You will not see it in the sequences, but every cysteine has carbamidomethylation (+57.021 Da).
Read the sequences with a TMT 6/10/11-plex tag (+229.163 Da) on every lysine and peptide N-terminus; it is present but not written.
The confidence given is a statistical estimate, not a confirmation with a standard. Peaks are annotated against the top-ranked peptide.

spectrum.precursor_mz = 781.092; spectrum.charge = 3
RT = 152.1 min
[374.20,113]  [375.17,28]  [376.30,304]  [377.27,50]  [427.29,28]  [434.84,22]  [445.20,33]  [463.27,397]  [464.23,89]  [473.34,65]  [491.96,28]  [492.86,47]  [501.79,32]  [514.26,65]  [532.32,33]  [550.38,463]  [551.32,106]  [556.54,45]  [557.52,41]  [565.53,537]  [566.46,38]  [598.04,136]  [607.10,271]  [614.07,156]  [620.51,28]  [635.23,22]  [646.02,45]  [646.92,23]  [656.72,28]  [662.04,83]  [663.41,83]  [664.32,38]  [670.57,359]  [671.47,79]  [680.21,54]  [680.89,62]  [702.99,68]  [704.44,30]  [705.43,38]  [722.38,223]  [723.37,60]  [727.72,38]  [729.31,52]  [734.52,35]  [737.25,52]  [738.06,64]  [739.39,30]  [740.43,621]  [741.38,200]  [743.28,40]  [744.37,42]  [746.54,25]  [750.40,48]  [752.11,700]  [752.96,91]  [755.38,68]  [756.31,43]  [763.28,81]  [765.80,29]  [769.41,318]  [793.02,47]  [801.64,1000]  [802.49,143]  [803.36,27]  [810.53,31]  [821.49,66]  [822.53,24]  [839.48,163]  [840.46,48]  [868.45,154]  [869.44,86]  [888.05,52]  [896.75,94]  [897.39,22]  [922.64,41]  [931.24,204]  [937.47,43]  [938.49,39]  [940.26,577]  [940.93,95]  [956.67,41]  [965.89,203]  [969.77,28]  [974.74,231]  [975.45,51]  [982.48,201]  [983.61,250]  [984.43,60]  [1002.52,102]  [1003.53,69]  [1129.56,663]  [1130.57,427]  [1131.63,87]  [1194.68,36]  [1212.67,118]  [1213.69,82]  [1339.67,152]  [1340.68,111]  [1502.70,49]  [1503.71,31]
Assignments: 801.64: b11(2+) | 752.11: b10(2+) | 1129.56: b7 | 740.43: y4 | 940.26: b13(2+) | 565.53: b7(2+) | 550.38: y3 | 1130.57: b7+i | 463.27: y2 | 670.57: b9(2+) | 376.30: y1 | 607.10: y8(2+) | 983.61: b14(2+) | 974.74: b14-18(2+) or y14(2+) | 722.38: y4-18 | 931.24: b13-18(2+) or y13(2+) | 982.48: b6 | 741.38: y4+i | 839.48: y5 | 614.07: b8(2+) | 868.45: b5 | 1339.67: b9 | 598.04: y8-18(2+) | 1212.67: y8 | 1340.68: b9+i | 551.32: y3+i | 1002.52: y6 | 896.75: b12(2+) | 464.23: y2+i | 869.44: b5+i | 1213.69: y8+i | 1003.53: y6+i | 755.38: b4 | 821.49: y5-18 | 377.27: y1+i | 1502.70: b10 | 756.31: b4+i | 1194.68: y8-18 | 532.32: y3-18 | 501.79: y6(2+) | 1503.71: b10+i
Best match: YSQFINFPIYVW[Trp->Kynurenin]SSK
Confidence in the match: highly likely
Chemical formula: C108[13C]8H167N21[15N]2O28
Calculated monoisotopic mass: 2340.2560 Da
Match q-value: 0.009
Organism: Homo sapiens
Observed mass: 2340.254 Da

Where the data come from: Material from Homo sapiens was analysed. Sample details: fraction: 17. Peptides were produced with trypsin as the protease. Spectra from Orbitrap Fusion Lumos, fragmentation method CID. Low-resolution MS/MS; allow 0.5 m/z on fragment masses.